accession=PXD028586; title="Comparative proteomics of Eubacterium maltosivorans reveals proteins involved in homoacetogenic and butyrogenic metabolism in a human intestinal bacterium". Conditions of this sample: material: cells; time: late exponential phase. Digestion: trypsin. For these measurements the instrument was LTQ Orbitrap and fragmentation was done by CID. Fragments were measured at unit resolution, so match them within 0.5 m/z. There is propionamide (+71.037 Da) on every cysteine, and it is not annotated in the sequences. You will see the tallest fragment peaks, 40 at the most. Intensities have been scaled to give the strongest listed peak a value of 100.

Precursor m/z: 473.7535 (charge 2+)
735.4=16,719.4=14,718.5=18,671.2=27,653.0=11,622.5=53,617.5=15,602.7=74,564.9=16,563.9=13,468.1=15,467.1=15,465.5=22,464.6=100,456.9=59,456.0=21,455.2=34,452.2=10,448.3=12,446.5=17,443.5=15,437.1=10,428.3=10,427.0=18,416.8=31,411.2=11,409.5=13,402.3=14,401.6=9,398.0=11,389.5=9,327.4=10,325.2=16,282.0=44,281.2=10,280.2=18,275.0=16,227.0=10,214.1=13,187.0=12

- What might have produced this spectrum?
  NPIGTGPYK (99%)

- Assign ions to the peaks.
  {"325.2": "b3", "416.8": "y8^2", "464.6": "parent-H2O^2", "622.5": "y6", "735.4": "y7"}

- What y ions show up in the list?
  y6, y7 and y8.

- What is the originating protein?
  ABC transporter substrate-binding protein (CPZ25_012670, A0A4P9C952), residues 186 to 194.

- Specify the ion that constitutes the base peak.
  m/z 464.6 is parent-H2O^2: the whole peptide after loss of water.

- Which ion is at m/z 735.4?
  The peak at m/z 735.4 is assigned to y7, which represents the last 7 residues (IGTGPYK), charge 1+.